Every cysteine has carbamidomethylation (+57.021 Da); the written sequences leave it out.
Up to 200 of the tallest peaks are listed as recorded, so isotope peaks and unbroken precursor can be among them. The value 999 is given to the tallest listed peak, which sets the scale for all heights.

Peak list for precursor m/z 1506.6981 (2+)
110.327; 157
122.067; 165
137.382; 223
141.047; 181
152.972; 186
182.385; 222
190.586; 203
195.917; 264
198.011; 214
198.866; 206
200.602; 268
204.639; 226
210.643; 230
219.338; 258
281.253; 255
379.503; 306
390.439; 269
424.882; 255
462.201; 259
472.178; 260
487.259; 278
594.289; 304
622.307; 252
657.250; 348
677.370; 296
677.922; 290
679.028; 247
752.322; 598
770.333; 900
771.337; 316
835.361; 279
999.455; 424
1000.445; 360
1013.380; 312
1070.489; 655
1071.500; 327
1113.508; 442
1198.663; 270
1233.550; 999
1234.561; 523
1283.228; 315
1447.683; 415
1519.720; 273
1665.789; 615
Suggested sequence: [Acetyl]-EQDQNLTEIAYFATIYAYQNNDFAK (doubtful)
Observed mass: 3011.382 Da
Interpreted peaks:
- int QNND, 472.178
- y5, 594.289
- b5, 657.250
- b6-H2O, 752.322
- b6, 770.333
- b6 iso1, 771.337
- y8, 999.455
- y9, 1070.489
- y9 iso1, 1071.500
- b9, 1113.508
- y10, 1233.550
- y10 iso1, 1234.561
- y12, 1447.683
- y14, 1665.789

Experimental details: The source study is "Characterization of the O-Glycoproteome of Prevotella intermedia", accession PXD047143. The sample under study is from Prevotella intermedia ATCC 25611 = DSM 20706. Sample details: strain: ATCC 25611. The digest was prepared with trypsin. Which instrument? Orbitrap Fusion Lumos.